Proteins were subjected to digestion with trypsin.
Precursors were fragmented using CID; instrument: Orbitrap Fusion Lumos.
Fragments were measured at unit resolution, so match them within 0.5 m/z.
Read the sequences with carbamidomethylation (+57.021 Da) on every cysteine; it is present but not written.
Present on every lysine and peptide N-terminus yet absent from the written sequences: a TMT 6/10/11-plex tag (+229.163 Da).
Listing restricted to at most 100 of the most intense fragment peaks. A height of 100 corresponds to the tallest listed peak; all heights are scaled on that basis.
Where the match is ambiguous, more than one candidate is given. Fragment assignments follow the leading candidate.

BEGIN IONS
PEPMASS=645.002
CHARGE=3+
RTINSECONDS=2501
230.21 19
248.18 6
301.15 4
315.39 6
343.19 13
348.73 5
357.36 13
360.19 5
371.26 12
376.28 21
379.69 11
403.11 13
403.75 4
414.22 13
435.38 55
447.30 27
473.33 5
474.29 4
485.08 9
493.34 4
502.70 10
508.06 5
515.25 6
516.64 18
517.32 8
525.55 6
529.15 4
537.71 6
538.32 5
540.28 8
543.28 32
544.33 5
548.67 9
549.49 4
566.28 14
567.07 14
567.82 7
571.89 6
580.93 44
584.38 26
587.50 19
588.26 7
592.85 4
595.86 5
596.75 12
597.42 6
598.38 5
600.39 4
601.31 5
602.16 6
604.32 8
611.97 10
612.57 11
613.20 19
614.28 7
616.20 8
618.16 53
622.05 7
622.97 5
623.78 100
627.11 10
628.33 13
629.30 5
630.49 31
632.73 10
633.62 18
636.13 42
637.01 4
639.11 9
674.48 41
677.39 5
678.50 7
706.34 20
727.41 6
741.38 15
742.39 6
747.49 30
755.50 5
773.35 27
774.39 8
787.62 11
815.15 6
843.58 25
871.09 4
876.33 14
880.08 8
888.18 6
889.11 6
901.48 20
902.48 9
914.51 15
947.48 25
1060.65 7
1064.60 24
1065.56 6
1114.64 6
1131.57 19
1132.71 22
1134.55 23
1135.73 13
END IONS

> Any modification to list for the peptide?
Yes, the peptide is modified: oxidation on M2.

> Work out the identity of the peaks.
360.19	y3+
473.33	y4+
587.50	y5+
674.48	y6+
773.35	y7+
901.48	y8+
1064.60	y9+
596.75	y10++
604.32	b3+
741.38	b4+
371.26	b4++
435.38	b5++
580.93	b7++
630.49	b8++
787.62	b11++
880.08	b13++
343.19	y3-NH3+
639.11	prec-H2O+++
742.39	b4+ isotope
774.39	y7+ isotope
902.48	y8+ isotope
1065.56	y9+ isotope

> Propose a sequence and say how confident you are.
VM(ox)QHQYQVSNLGQR, near certain, 99%